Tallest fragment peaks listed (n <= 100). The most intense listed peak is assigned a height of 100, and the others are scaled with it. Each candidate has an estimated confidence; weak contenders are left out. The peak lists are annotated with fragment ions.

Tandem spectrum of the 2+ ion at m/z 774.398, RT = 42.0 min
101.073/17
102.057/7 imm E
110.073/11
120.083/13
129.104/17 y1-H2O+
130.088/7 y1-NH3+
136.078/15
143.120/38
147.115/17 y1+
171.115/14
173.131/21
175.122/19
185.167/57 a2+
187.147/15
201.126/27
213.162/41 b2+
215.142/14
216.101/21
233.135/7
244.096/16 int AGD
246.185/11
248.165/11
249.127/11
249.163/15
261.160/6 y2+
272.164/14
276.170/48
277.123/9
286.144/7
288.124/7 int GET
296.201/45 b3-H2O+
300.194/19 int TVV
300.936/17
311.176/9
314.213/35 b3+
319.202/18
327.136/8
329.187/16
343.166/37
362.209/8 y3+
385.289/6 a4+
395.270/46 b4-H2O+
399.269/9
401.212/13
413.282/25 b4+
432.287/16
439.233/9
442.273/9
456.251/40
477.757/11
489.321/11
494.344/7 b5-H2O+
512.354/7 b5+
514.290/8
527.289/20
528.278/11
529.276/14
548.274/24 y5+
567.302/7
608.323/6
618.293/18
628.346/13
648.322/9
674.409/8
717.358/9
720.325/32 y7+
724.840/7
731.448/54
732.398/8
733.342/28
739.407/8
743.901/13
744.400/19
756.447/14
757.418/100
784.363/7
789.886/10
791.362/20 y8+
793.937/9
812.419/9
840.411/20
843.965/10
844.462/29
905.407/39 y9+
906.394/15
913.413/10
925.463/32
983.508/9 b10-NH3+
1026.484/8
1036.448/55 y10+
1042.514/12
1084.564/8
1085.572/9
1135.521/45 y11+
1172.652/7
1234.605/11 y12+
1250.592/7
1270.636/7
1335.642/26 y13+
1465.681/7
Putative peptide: VITVVMNAGDGETNK, confident, 99%
Calculated mass: 1546.7661 Da
Bonds covered: 11 of 14
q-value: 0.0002
Protein's organism: Carnobacterium maltaromaticum
Precursor neutral mass: 1546.781 Da
Order taken from the database: V1-I2, G9-D10, G11-E12

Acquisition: Conditions of this sample: material: bacterial cells; medium: meat simulation medium; time: exponential growth phase. Proteolysis was carried out with trypsin. Mass spectrometer: Q Exactive HF-X. Fragmentation method: HCD.